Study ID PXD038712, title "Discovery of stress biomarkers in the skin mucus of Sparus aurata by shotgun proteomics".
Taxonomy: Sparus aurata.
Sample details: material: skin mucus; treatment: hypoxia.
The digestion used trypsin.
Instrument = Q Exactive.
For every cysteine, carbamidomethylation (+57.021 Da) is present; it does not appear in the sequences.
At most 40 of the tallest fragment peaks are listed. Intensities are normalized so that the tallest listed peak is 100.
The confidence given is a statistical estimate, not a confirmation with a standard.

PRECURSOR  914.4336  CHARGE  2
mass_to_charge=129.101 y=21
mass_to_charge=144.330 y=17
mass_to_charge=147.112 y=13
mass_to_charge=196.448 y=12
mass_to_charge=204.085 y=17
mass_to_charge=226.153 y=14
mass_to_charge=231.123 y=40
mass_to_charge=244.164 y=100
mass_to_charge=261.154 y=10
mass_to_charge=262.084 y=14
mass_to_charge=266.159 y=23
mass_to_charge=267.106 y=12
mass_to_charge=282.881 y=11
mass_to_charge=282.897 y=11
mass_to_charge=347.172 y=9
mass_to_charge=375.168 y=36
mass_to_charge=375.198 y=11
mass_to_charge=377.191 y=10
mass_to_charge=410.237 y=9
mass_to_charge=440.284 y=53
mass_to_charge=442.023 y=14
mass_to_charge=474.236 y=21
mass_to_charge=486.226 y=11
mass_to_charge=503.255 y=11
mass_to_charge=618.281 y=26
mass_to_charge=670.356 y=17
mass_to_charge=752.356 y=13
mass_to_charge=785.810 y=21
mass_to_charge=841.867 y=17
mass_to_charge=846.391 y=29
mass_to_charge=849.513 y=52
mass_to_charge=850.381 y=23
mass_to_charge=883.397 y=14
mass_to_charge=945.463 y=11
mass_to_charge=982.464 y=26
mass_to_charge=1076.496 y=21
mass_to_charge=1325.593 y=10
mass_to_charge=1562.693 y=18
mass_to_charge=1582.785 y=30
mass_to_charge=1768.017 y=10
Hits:
  KHEEDIMVLDDQNNK: 0.99
Monoisotopic mass: 1826.8469 Da | Protein match: Myosin-9 (MYH9, A0A671YDP7) | Residues: 1001-1015 | Species: Sparus aurata | Residues the ladder does not order: E3-I6, L9-D10
Interpreted peaks: 129.10 [y1-H2O], 147.11 [y1], 261.15 [y2], 266.16 [b2], 375.20 [y3], 377.19 [b3-H2O], 486.23 [y4-NH3], 503.26 [y4], 618.28 [y5], 752.36 [b6], 841.87 [y14-NH3 2+], 846.39 [y7], 850.38 [y14 2+], 883.40 [b7], 945.46 [y8], 982.46 [b8], 1076.50 [y9], 1325.59 [b11], 1562.69 [y13]